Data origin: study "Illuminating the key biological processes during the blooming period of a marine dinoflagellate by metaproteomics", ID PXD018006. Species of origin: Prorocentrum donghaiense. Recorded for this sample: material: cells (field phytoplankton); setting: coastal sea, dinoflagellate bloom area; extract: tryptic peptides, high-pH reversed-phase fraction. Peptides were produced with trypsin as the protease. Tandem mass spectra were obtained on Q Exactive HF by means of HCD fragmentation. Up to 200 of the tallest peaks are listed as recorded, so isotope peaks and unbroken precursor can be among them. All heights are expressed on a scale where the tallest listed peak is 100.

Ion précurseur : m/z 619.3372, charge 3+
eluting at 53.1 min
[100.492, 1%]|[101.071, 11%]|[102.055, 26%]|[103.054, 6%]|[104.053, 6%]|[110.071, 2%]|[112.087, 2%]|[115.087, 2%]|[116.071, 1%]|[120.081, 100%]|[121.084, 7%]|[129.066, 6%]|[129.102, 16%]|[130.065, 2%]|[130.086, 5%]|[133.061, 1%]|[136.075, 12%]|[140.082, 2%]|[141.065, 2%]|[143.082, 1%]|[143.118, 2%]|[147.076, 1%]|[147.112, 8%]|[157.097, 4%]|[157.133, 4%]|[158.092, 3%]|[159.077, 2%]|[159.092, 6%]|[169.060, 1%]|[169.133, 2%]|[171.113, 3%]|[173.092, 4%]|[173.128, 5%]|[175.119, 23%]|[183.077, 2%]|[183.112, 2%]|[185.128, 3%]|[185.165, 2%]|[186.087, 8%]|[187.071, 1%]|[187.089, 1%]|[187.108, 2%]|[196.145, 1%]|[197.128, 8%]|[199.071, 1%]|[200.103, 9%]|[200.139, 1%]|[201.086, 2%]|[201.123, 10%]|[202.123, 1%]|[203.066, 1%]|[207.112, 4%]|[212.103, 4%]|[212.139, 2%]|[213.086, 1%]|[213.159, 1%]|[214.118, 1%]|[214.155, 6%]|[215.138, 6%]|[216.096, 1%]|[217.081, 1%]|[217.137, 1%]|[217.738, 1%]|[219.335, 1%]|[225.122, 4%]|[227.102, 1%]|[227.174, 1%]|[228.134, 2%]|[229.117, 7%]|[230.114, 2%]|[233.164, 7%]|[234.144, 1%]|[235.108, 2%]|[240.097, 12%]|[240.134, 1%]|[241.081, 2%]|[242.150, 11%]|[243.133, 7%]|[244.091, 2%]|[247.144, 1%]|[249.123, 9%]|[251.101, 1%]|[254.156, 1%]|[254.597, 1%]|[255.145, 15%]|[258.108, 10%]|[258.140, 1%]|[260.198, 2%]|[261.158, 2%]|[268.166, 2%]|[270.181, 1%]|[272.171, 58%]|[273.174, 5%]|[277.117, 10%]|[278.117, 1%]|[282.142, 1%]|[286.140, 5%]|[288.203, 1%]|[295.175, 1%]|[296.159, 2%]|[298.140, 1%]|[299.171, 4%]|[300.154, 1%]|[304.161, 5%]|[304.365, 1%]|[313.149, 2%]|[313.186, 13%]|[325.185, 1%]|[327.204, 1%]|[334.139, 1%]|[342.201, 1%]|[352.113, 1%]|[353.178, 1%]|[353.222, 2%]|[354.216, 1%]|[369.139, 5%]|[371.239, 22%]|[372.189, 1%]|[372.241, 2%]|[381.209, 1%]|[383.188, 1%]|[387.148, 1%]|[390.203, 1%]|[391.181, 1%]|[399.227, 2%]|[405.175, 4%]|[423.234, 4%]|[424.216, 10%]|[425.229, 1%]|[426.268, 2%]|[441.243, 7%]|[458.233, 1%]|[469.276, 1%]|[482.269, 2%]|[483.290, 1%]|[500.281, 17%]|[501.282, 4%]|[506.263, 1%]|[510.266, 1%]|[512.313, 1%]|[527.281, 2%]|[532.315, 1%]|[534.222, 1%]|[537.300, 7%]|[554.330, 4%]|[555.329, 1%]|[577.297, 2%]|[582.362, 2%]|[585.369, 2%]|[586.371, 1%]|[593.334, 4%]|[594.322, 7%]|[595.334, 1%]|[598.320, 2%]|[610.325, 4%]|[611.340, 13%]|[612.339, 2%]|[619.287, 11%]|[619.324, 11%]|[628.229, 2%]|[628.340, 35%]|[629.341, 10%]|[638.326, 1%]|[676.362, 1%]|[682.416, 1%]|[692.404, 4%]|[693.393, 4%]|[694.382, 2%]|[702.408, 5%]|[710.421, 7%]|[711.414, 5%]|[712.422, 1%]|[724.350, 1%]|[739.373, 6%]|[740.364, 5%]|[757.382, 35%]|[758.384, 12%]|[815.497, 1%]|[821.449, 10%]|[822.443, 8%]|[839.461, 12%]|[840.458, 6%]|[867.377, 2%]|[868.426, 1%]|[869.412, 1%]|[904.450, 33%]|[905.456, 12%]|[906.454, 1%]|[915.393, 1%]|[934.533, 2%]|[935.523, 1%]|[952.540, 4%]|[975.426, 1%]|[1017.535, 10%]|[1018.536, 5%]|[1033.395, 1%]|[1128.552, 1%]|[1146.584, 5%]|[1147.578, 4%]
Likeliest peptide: QLAQLGVELFEQEVPR
Reliability: high, 99%
Not ruled out: n/a
Mods: none; Formula: C83H134N22O26; Theoretical neutral mass: 1854.9840 Da; Bond coverage: 13 of 15; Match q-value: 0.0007; From protein: Uncharacterized protein (PCOR1329_LOCUS68261, A0ABN9WPT9)
Labelled peaks: 175.12 y1, 272.17 y2, 371.24 y3, 500.28 y4, 628.34 y5, 757.38 y6, 904.45 y7, 1017.54 y8, 1146.58 y9, 242.15 b2, 313.19 b3, 441.24 b4, 554.33 b5, 710.42 b7, 839.46 b8, 952.54 b9, 158.09 y1-NH3, 255.15 y2-NH3, 354.22 y3-NH3, 482.27 y4-H2O, 610.33 y5-H2O, 739.37 y6-H2O, 225.12 b2-NH3, 295.18 b3-H2O, 296.16 b3-NH3, 423.23 b4-H2O, 424.22 b4-NH3, 537.30 b5-NH3, 593.33 b6-H2O, 594.32 b6-NH3, 692.40 b7-H2O, 693.39 b7-NH3, 821.45 b8-H2O, 934.53 b9-H2O, 935.52 b9-NH3, 101.07 a1, 214.16 a2, 129.10 int. GV-CO, 143.12 int. LG-CO, 157.10 int. GV, 157.13 int. LA-CO, 169.13 int. VP-CO, 171.11 int. LG, 185.13 int. LA, 197.13 int. VP, 200.10 int. AQ, 201.12 int. VE-CO, 215.14 int. EL-CO, 229.12 int. VE, 230.11 int. EQ-CO, 233.16 int. LF-CO, 240.10 int. EQ-H2O, 243.13 int. EL, 249.12 int. FE-CO, 258.11 int. EQ, 261.16 int. LF, 270.18 int. LGV, 277.12 int. FE, 286.14 int. GVE, 299.17 int. QLG, 342.20 int. VEL, 369.14 int. EQE-H2O, 372.19 int. ELF-H2O, 387.15 int. EQE, 390.20 int. ELF, 405.18 int. FEQ, 426.27 int. LAQL, 534.22 int. FEQE, 102.06 Imm-E, 112.09 Imm-R-NH3, 120.08 Imm-F, 121.08 Imm-F M+1, 273.17 y2 M+1, 278.12 int. FE M+1, 372.24 y3 M+1, 501.28 y4 M+1, 555.33 b5 M+1, 629.34 y5 M+1, 758.38 y6 M+1, 840.46 b8 M+1, 905.46 y7 M+1, 906.45 y7 M+2, 1018.54 y8 M+1, 1147.58 y9 M+1